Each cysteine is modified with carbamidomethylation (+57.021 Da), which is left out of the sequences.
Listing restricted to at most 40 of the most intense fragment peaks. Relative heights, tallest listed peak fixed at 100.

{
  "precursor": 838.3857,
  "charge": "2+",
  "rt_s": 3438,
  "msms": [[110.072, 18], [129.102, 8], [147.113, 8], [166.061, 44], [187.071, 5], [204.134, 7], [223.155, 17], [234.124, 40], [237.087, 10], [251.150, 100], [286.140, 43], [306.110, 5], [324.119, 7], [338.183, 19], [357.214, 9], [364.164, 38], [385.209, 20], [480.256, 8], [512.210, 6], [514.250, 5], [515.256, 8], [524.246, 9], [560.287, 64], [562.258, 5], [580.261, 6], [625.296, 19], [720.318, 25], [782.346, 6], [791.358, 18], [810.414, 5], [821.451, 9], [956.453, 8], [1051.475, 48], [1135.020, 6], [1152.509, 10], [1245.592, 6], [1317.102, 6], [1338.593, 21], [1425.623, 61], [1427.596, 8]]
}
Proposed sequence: IHSGETPYACPVCGK
Posterior probability: 99%
Mods: only the fixed ones; Calculated monoisotopic mass: 1674.7494 Da; Error: +4.4 ppm; Explained intensity: 66%; Bonds covered: 10 of 14; Residues whose order the peaks leave open: I1-H2, G4-E5, P7-Y8, P11-V12
Assignments:
251.150 b2
560.287 y5
1425.623 y13
1051.475 y9
364.164 y3
720.318 y6
1338.593 y12
338.183 b3
625.296 b6
110.072 immonium H
791.358 y7
223.155 a2
1152.509 y10
524.246 b5
147.113 y1
956.453 b9
129.102 y1-18
204.134 y2
187.071 internal GE

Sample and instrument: Source organism: Homo sapiens. Enzymatic digestion was performed using trypsin. Fragmented using HCD.